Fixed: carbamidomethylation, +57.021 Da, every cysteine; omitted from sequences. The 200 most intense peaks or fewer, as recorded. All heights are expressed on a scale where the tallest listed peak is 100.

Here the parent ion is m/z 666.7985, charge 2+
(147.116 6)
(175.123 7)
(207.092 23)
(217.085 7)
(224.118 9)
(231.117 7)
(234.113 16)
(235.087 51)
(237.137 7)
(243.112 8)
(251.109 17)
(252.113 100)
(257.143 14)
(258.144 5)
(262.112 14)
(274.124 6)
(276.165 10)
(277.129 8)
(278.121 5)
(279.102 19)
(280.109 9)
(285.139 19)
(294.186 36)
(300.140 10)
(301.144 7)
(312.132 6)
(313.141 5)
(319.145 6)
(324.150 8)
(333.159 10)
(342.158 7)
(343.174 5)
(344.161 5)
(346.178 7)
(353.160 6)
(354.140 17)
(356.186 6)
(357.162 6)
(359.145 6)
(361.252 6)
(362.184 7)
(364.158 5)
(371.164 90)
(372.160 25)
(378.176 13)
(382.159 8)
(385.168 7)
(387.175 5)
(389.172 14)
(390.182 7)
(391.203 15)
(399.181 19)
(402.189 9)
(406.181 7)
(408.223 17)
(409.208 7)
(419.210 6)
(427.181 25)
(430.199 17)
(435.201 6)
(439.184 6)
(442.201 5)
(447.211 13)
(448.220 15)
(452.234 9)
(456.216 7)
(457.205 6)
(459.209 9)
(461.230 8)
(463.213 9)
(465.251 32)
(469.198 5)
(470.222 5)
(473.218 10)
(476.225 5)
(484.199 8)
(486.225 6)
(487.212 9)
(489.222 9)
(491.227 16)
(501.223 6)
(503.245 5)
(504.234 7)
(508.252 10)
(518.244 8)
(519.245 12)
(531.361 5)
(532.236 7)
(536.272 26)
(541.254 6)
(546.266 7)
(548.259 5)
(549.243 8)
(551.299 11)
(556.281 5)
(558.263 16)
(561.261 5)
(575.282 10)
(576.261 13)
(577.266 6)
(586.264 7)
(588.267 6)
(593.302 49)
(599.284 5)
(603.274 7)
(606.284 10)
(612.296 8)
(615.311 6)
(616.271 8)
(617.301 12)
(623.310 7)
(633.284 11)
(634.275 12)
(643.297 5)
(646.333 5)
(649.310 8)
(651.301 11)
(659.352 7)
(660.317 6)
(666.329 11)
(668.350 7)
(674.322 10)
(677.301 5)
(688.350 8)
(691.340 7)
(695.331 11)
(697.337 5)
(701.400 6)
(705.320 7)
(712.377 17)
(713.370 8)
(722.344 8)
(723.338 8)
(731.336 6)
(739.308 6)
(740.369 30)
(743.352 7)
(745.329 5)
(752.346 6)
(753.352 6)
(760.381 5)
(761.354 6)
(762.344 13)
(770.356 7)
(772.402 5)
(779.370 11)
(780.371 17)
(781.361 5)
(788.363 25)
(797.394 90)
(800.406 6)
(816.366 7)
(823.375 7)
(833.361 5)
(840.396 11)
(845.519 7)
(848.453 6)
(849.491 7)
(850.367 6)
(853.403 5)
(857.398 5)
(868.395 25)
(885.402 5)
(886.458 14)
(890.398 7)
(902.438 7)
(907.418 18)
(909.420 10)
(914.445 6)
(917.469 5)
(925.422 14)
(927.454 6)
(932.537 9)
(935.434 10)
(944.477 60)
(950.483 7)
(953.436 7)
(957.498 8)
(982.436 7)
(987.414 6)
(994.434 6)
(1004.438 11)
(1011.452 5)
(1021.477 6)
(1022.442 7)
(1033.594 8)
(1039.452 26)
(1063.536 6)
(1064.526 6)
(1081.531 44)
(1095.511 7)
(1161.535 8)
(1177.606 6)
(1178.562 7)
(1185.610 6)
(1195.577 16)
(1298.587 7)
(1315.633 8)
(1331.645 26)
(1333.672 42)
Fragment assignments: 147.116: y1 +K | 294.186: y2 +F | 408.223: y3 +N | 465.251: y4 +G | 536.272: y5 +A | 593.302: y6 +G | 740.369: y7 +F | 797.394: y8 +G | 944.477: y9 +F | 1081.531: y10 +H | 541.254: y10 2+ | 1195.577: y11 +N | 252.113: b2 +HN | 389.172: b3 +H | 399.181: b7 2+ | 868.395: b8 +A | 925.422: b9 +G | 463.213: b9 2+ | 1039.452: b10 +N | 391.203: y3-NH3 | 448.220: y4-NH3 | 519.245: y5-NH3 | 576.261: y6-NH3 | 362.184: y7-NH3 2+ | 780.371: y8-NH3 | 927.454: y9-NH3 | 1064.526: y10-NH3 | 1178.562: y11-NH3 | 235.087: b2-NH3 | 371.164: b3-H2O | 518.244: b4-H2O | 722.344: b6-H2O | 779.370: b7-H2O | 390.182: b7-H2O 2+ | 850.367: b8-H2O | 907.418: b9-H2O | 1021.477: b10-H2O | 1022.442: b10-NH3 | 224.118: a2 | 840.396: a8 | 1011.452: a10 | 243.112: int(AGN) | 257.143: int(HF-CO) | 285.139: int(HF) | 319.145: int(GNF) | 333.159: int(GFGA) | 342.158: int(HFG) | 489.222: int(HFGF) | 258.144: int(HF-CO) isotope | 577.266: y6-NH3 isotope | 723.338: b6-H2O isotope
Top hit: HNHFGFGAGNFK
Confidence: 0.99
Precursor error: -25.1 ppm; Intensity explained: 45%; Backbone bonds with an ion: 11 of 11; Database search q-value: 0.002; Measured neutral mass: 1331.582 Da

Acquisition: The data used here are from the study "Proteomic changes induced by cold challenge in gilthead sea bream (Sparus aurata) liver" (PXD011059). The sample was sourced from Sparus aurata. Liver lysed in urea/thiourea/CHAPS buffer with TissueLyser; filter-aided sample preparation (reduction, alkylation, trypsin); nanoLC (NanoAcquity) coupled to Q-TOF Ultima MS/MS; Sequest-HT in Proteome Discoverer; label-free quantification. Sample conditions: material: liver (pool of three fish); time: t2 (end of 4-week cold maintenance at 11 °C); medium: experimental feed formulation; setting: recirculating aquaculture system tanks; extract: urea/thiourea/CHAPS protein extract, filter-aided tryptic digest. The peptides result from digestion with trypsin. The experiment used Q-Tof Ultima as its mass spectrometer.